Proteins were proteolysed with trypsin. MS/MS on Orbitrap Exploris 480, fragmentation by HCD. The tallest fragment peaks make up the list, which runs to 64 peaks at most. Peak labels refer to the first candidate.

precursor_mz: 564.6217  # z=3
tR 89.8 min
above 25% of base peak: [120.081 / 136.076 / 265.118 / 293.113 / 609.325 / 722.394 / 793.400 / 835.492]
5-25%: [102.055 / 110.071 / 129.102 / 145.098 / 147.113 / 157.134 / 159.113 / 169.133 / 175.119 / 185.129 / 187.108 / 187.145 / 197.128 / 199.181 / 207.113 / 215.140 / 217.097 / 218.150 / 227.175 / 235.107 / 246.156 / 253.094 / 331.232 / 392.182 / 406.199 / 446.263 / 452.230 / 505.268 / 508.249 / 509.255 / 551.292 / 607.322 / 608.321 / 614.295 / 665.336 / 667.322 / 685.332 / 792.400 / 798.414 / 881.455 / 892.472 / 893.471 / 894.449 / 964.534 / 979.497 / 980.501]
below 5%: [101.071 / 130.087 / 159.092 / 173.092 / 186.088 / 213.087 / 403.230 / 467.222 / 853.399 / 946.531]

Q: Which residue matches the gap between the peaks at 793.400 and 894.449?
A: Measured gap 101.049 versus residue mass 101.048: a match to threonine (T).

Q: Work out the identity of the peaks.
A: y1 175.119, y3 452.230, y4 551.292, y5 665.336, y7 793.400, y8 894.449, b2 253.094, b4 467.222, b5 614.295, b6 685.332, b7 798.414, b6-H2O 667.322, b8-H2O 881.455, b10-H2O^2+ 505.268, immonium H 110.071, immonium F 120.081, immonium Y 136.076

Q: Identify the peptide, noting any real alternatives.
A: DHTIFALTAGNVNYR - 99%
Another precursor seems to contribute: YEIIYDLAK [z=2] - y1 147.113, y2 218.150, b2 293.113, y3 331.232, b3 406.199, y4 446.263, y5 609.325, y7 835.492, y8 964.534